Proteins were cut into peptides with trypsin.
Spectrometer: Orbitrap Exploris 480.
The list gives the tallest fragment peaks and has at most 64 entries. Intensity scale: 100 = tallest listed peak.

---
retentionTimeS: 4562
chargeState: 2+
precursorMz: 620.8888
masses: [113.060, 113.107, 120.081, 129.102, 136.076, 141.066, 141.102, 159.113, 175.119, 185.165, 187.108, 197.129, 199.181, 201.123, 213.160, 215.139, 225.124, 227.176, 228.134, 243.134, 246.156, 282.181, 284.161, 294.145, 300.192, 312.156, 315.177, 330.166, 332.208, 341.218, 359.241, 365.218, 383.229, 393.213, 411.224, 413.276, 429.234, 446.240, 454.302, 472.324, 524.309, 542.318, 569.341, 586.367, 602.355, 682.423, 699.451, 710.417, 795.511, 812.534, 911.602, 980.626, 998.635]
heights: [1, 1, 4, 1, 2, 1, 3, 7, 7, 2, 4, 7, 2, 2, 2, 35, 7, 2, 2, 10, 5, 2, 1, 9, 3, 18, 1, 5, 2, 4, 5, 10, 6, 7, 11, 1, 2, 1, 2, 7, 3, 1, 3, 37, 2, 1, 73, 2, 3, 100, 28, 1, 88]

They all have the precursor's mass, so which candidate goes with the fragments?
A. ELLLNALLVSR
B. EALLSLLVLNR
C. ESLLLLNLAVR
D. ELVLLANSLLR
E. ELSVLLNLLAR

E
Count of matched b and y ions: 3 for A, 1 for B, 3 for C, 4 for D and 13 for E.

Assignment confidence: fairly confident
Peak annotations: 175.119 [y1+], 246.156 [y2+], 359.241 [y3+], 472.324 [y4+], 586.367 [y5+], 699.451 [y6+], 812.534 [y7+], 911.602 [y8+], 998.635 [y9+], 243.134 [b2+], 330.166 [b3+], 429.234 [b4+], 542.318 [b5+], 569.341 [y5-NH3+], 682.423 [y6-NH3+], 795.511 [y7-NH3+], 980.626 [y9-H2O+], 225.124 [b2-H2O+], 312.156 [b3-H2O+], 411.224 [b4-H2O+], 524.309 [b5-H2O+], 215.139 [a2+], 159.113 [int. SV-CO], 185.165 [int. VL-CO], 187.108 [int. SV], 199.181 [int. LL-CO], 201.123 [int. LS], 213.160 [int. VL], 227.176 [int. LL], 228.134 [int. LN], 282.181 [int. LSV-H2O], 300.192 [int. LSV], 341.218 [int. LLN], 413.276 [int. LSVL], 454.302 [int. LLNL]